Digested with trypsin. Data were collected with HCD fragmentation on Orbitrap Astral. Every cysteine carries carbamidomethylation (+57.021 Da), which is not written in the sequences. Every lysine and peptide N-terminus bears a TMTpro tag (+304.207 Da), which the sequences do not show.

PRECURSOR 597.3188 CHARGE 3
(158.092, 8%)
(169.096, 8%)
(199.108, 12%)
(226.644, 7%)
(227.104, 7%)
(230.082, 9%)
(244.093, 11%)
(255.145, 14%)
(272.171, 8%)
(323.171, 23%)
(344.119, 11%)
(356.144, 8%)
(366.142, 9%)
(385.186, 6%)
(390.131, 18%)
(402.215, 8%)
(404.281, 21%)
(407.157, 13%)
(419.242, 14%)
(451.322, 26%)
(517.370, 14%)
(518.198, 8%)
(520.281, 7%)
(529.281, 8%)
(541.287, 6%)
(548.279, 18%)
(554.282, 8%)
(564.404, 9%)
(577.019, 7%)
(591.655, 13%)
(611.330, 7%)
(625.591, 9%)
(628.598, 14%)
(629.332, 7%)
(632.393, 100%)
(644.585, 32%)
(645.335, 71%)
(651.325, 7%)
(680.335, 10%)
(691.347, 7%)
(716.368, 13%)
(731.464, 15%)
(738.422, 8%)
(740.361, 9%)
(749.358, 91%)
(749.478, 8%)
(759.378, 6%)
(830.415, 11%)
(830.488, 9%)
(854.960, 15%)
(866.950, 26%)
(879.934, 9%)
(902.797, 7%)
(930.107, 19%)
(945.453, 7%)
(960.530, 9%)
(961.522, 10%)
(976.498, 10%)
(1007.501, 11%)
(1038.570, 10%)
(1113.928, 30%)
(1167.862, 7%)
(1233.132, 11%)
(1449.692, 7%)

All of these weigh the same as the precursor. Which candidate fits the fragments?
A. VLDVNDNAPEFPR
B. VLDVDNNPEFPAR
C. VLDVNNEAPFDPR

A fits best. Matched b and y ions per candidate: 13 for A, 7 for B and 6 for C.

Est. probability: 99%
Peak annotations:
y2 +PR	272.171
y3 +F	419.242
y4 +E	548.279
y5 +P	645.335
y5(2+)	323.171
y6 +A	716.368
y7 +N	830.415
y8 +D	945.453
b1 +V	404.281
b2 +L	517.370
b3 +D	632.393
b4 +V	731.464
b6 +ND	960.530
y1-NH3	158.092
y2-NH3	255.145
y3-NH3	402.215
int. NDN	344.119